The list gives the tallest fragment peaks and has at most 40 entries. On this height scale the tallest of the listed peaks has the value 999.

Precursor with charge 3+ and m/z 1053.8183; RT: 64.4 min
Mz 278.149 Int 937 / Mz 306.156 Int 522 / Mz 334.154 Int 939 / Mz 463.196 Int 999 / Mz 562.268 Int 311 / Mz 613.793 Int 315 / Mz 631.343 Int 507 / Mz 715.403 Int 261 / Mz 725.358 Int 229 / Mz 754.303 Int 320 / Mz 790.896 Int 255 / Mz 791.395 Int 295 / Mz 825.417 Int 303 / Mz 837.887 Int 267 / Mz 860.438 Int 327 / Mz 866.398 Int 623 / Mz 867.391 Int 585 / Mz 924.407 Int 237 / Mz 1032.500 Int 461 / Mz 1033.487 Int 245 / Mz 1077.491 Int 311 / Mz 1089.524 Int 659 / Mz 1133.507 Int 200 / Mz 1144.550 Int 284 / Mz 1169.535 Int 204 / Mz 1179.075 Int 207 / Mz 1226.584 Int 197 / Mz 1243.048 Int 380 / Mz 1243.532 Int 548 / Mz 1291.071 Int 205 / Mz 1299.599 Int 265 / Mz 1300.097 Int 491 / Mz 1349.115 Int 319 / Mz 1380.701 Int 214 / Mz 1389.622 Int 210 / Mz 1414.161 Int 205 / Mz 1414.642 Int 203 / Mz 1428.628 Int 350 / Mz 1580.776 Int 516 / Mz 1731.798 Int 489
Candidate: FWEVISDEHGIDPTGSYHGDSDLQLE[Carbamidomethyl]R
Match confidence: very low
Other candidates: FWEVISDEHGIDPTGSYHGD[Carbamidomethyl]SDLQLER (very low); FWEVISDEHGIDPTGSYH[Carbamidomethyl]GDSDLQLER (very low)
These differ only in where the modification sits.
Precursor neutral mass: 3158.433 Da
Fragment assignments (top candidate): 463.196 -> b3, 334.154 -> b2, 1089.524 -> y9, 866.398 -> y15^2, 306.156 -> a2, 1300.097 -> y23^2 iso1, 1731.798 -> y15, 1032.500 -> y8, 1243.048 -> y22^2, 1428.628 -> b12, 1349.115 -> y24^2, 613.793 -> y10^2, 562.268 -> b4, 1077.491 -> y19^2, 1299.599 -> y23^2, 715.403 -> y5, 1389.622 -> y11, 1291.071 -> y23-17^2, 1133.507 -> y20-17^2, 1226.584 -> y10

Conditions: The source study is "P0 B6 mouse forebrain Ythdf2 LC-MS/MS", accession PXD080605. The biological source of the sample is Mus musculus. Cleavage enzyme: trypsin. Acquisition: HCD on Q Exactive Plus.